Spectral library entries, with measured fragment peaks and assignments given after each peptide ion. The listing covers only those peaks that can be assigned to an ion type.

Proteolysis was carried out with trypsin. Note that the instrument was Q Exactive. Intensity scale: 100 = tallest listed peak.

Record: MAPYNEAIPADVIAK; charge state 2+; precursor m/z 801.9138
129.103	3	y(1)-H2O
130.086	2	y(1)-NH3
136.076	4	imm(Y)
147.114	6	y(1)
175.091	8	a(2)
203.086	6	b(2)
218.151	11	y(2)
233.129	33	PY-CO internal
244.094	5	NE internal
261.125	20	PY internal
278.115	2	YN internal
284.125	7	PAD internal
300.139	4	b(3)
315.130	6	NEA internal
331.235	8	y(3)
332.161	2	APY internal
375.168	23	PYN internal
383.194	11	PADV internal
407.158	2	YNE internal
428.216	3	NEAI internal
430.305	9	y(4)
478.195	2	YNEA internal
496.279	10	PADVI internal
504.211	18	PYNE internal
545.333	3	y(5)
560.217	2	b(5)-NH3
567.316	9	PADVIA internal
575.248	24	PYNEA internal
616.371	2	y(6)
688.334	15	PYNEAI internal
692.364	6	y(13)-NH3 2+
695.409	2	y(7)-H2O
700.878	34	y(13) 2+
706.293	2	b(6)
713.422	100	y(7)
736.395	3	y(14) 2+
760.301	3	b(7)-NH3
777.324	2	b(7)
826.507	26	y(8)
890.409	2	b(8)
897.544	29	y(9)
1008.575	2	y(10)-H2O
1026.588	13	y(10)
1123.608	2	y(11)-NH3
1140.632	27	y(11)
1303.693	10	y(12)
1400.747	4	y(13)
Match confidence: very strong, 99%

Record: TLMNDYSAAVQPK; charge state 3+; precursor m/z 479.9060
101.072	15	imm(Q)
104.054	19	imm(M)
129.103	86	y(1)-H2O
130.087	33	y(1)-NH3
136.077	100	imm(Y)
147.114	46	y(1)
187.145	55	a(2)
215.140	25	b(2)
244.167	54	y(2)
354.214	13	y(3)-H2O
355.199	14	y(3)-NH3
361.120	22	MND internal
471.295	17	y(4)
542.330	32	y(5)
575.254	20	b(5)
613.376	20	y(6)
700.399	21	y(7)
Match confidence: very strong, 99%

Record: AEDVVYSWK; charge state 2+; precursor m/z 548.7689
84.045	6	imm(E-H2O)
84.082	12	imm(K-NH3)
102.056	29	imm(E)
129.103	23	y(1)-H2O
130.087	8	y(1)-NH3
136.076	9	imm(Y)
147.114	20	y(1)
159.093	9	imm(W)
173.093	100	a(2)
201.088	62	b(2)
314.172	11	DVV internal
316.115	54	b(3)
333.194	24	y(2)
387.190	10	a(4)
415.183	10	b(4)
420.226	30	y(3)
583.290	40	y(4)
682.359	42	y(5)
781.431	14	y(6)
896.455	52	y(7)
Match confidence: very strong, 99%

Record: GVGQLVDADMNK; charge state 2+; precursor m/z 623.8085
86.097	7	imm(L/I)
101.072	7	imm(Q)
104.054	3	imm(M)
129.103	100	a(2)
130.088	2	y(1)-NH3
147.113	7	y(1)
157.098	48	b(2)
185.166	4	LV-CO internal
186.088	48	GQ internal
213.161	4	LV internal
214.120	8	b(3)
244.130	5	y(2)-NH3
261.157	20	y(2)
285.157	4	VGQ internal
299.173	16	GQL internal
302.100	7	DAD internal
314.183	3	a(4)
324.165	4	b(4)-H2O
325.152	2	b(4)-NH3
342.179	9	b(4)
392.197	17	y(3)
398.241	3	VGQL internal
401.167	4	VDAD internal
427.268	5	a(5)
433.141	4	DADM internal
438.236	6	b(5)-NH3
455.263	6	b(5)
507.226	10	y(4)
508.249	8	y(9)-H2O 2+
578.263	24	y(5)
693.290	53	y(6)
775.331	3	y(7)-NH3
792.359	62	y(7)
905.443	46	y(8)
1016.473	3	y(9)-NH3
1033.501	3	y(9)
1073.496	4	y(10)-NH3
1090.525	23	y(10)
Match confidence: very strong, 99%

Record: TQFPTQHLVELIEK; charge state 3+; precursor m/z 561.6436
120.081	97	imm(F)
129.103	55	y(1)-H2O
130.086	31	y(1)-NH3
147.113	34	y(1)
212.103	10	b(2)-H2O
230.114	100	b(2)
258.146	26	y(2)-H2O
276.156	22	y(2)
605.347	8	y(10) 2+
631.370	11	y(5)
653.880	71	y(11) 2+
727.409	55	y(12) 2+
730.441	12	y(6)
843.520	11	y(7)
Match confidence: very strong, 99%